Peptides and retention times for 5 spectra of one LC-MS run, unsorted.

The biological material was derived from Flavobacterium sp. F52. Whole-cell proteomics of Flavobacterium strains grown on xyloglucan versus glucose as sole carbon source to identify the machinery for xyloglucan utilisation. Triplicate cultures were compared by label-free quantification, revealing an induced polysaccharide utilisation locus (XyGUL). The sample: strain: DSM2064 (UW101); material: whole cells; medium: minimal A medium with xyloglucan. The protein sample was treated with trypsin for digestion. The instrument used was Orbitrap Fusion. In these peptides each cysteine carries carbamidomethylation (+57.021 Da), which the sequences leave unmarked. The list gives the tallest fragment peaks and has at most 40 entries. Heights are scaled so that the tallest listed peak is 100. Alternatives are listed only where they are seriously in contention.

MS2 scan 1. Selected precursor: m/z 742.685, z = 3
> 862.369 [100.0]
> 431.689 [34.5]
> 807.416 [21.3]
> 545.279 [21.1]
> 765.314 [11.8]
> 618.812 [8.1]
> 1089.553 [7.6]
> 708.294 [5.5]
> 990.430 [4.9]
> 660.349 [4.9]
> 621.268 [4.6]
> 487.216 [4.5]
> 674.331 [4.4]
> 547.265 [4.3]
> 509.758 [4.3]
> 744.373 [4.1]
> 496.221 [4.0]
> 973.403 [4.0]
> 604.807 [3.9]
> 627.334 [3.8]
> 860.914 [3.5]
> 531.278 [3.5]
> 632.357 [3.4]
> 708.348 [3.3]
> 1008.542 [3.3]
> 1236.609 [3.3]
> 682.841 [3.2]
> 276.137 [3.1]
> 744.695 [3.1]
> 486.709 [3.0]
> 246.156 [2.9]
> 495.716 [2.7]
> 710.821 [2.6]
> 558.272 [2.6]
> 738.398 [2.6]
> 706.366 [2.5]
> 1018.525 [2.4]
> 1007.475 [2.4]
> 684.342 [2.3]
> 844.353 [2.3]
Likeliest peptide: VFYHLFPNAFQPGSEMDAR
ID confidence: 0.99
Marked peaks: {"y2": 246.16, "y8++": 431.69, "y9-H2O++": 486.71, "y9++": 495.72, "b8++": 509.76, "b9++": 545.28, "b4": 547.27, "b10++": 618.81, "y5": 621.27, "a5": 632.36, "b5": 660.35, "b11-NH3++": 674.33, "b11++": 682.84, "y6": 708.29, "y7": 765.31, "b6": 807.42, "y8-H2O": 844.35, "y8": 862.37, "y9-NH3": 973.40, "y9": 990.43, "b9": 1089.55, "b10": 1236.61}
Recorded at 40.1 min

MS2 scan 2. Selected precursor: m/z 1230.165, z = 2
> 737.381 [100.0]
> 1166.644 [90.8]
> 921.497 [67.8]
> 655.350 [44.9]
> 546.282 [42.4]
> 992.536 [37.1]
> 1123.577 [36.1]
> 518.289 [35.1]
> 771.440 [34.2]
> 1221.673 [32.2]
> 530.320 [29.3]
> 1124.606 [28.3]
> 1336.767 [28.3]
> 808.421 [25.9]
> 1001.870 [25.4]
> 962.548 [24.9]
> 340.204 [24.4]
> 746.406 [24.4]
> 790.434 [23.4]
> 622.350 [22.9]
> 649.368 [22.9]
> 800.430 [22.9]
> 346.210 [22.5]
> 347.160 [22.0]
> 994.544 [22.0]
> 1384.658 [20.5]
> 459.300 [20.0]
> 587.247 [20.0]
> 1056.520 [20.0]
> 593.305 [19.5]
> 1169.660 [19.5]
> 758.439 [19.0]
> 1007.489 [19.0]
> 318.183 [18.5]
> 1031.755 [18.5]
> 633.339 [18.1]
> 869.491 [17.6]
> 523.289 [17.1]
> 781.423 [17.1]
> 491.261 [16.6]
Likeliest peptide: VFVIYDAIAMGIPLSTIHEITR
ID confidence: 0.99
Marked peaks: {"b3": 346.21, "b4": 459.30, "y4": 518.29, "int. FVIY": 523.29, "b5": 622.35, "y5": 655.35, "b6": 737.38, "b7": 808.42, "y7": 869.49, "b8": 921.50, "b9": 992.54, "b10": 1123.58, "y10": 1166.64, "precursor-NH3++": 1221.67, "y12": 1336.77}
Recorded at 45.6 min

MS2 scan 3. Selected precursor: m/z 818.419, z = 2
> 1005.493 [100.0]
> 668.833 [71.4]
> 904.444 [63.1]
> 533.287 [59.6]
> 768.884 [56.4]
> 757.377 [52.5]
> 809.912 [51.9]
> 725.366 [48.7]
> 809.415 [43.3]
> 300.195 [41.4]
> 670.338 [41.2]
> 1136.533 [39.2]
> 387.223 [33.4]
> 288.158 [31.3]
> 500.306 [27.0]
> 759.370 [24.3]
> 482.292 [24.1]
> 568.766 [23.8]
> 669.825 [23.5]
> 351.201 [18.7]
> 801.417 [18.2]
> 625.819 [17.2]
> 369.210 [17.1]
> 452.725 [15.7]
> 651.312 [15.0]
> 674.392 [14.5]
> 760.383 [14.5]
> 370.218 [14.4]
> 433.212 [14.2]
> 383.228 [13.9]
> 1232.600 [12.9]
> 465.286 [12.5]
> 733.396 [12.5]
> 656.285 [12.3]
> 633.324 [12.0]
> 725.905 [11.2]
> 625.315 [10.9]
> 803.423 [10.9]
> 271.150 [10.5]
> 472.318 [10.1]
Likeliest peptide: VSLSLMTFSHQMVR
ID confidence: 0.99
Marked peaks: {"b3": 300.20, "b4-H2O": 369.21, "b4": 387.22, "int. SLMT": 433.21, "y7++": 452.73, "b5-H2O": 482.29, "b5": 500.31, "y4": 533.29, "y9++": 568.77, "y10++": 625.32, "y11++": 668.83, "y5": 670.34, "y12++": 725.37, "y6": 757.38, "y13-NH3++": 760.38, "y13++": 768.88, "precursor-H2O++": 809.42, "precursor-NH3++": 809.91, "y7": 904.44, "y8": 1005.49, "y9": 1136.53, "y10-NH3": 1232.60}
Recorded at 38.6 min

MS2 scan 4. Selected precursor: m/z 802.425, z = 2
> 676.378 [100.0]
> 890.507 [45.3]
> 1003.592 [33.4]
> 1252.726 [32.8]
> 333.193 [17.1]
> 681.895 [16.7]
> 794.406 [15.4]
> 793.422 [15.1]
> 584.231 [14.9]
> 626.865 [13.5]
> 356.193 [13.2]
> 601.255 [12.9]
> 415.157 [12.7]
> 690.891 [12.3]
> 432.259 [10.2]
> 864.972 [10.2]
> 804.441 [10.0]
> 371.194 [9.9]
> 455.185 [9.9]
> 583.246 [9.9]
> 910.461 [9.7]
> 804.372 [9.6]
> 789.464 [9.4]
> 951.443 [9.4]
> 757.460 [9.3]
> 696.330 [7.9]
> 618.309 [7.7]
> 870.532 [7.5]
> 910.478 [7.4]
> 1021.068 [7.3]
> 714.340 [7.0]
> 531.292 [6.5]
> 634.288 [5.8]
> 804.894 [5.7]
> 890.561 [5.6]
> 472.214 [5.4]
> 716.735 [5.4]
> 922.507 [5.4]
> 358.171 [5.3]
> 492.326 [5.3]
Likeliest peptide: SVGNNEITIPFVWK
ID confidence: 0.99
Marked peaks: {"y2": 333.19, "b4": 358.17, "int. GNNE": 415.16, "y3": 432.26, "b5-NH3": 455.19, "b5": 472.21, "b6-H2O": 583.25, "b6-NH3": 584.23, "b6": 601.26, "y5": 676.38, "b7-H2O": 696.33, "b7": 714.34, "y6": 789.46, "precursor-H2O++": 793.42, "y7": 890.51, "b9-H2O": 910.46, "y8": 1003.59}
Recorded at 42.4 min

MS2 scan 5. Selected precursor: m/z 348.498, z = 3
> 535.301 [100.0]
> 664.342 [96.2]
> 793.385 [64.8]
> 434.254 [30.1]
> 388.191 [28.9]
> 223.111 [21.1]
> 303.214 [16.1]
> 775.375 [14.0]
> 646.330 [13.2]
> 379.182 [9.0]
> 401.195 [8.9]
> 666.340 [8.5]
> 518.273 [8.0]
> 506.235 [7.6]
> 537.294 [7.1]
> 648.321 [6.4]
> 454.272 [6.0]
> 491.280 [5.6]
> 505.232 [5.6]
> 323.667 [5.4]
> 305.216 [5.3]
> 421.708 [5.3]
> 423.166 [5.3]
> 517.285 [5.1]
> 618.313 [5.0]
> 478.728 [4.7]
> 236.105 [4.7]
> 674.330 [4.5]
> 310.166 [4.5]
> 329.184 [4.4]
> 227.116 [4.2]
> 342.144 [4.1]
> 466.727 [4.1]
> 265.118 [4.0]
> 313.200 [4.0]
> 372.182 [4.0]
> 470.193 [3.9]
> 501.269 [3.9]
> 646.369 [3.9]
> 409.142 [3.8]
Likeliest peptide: SYEETMKR
ID confidence: 0.99
Marked peaks: {"y2": 303.21, "y5-H2O++": 323.67, "y6-H2O++": 388.19, "y3": 434.25, "y7++": 478.73, "y4-H2O": 517.29, "y4-NH3": 518.27, "y4": 535.30, "y5-H2O": 646.33, "y5": 664.34, "y6-H2O": 775.38, "y6": 793.39}
Recorded at 11.5 min